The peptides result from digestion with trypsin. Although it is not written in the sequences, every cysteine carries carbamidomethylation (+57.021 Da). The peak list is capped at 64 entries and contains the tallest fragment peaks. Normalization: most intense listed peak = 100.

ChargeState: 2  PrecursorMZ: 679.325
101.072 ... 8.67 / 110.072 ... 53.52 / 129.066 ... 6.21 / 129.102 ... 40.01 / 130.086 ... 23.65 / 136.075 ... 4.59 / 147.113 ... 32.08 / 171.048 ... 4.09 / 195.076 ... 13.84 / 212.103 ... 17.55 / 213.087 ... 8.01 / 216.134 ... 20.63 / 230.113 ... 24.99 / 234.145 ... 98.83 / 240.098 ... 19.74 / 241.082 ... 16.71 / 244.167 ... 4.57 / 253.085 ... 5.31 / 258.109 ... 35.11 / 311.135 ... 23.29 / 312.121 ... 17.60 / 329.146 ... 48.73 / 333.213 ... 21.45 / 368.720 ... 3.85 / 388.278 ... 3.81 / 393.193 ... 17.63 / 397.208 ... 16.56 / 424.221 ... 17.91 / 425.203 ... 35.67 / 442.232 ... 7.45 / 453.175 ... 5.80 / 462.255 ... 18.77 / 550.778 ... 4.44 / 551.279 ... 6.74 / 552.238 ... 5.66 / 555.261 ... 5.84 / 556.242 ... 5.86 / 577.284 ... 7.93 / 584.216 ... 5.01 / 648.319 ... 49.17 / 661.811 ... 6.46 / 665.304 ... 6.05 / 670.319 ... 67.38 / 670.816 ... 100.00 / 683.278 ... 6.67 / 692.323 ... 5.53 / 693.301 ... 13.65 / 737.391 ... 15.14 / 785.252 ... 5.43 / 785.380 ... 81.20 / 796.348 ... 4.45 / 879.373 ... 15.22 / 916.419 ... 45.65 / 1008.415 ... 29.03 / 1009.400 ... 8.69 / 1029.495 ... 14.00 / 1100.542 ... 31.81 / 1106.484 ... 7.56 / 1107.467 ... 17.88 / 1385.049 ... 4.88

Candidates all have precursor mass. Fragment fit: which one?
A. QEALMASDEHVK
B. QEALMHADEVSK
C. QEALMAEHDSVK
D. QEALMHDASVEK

QEALMHADEVSK, labeled B.

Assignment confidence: 0.99
Assignments:
ion	m/z
a1	101.07
immonium H	110.07
y1-H2O	129.10
y1-NH3	130.09
y1	147.11
y2-H2O	216.13
a2	230.11
y2	234.15
b2-H2O	240.10
b2-NH3	241.08
b2	258.11
b3-H2O	311.14
b3-NH3	312.12
b3	329.15
y3	333.21
y7++	393.19
b4-H2O	424.22
b4-NH3	425.20
b4	442.23
internal HADE	453.18
y4	462.26
y10++	550.78
b5-H2O	555.26
b5-NH3	556.24
y5	577.28
y6	648.32
precursor-H2O++	670.32
precursor-NH3++	670.82
b6-H2O	692.32
b6-NH3	693.30
y7	785.38
b8-NH3	879.37
y8	916.42
b9-NH3	1008.42
y9	1029.50
y10	1100.54
b10-H2O	1106.48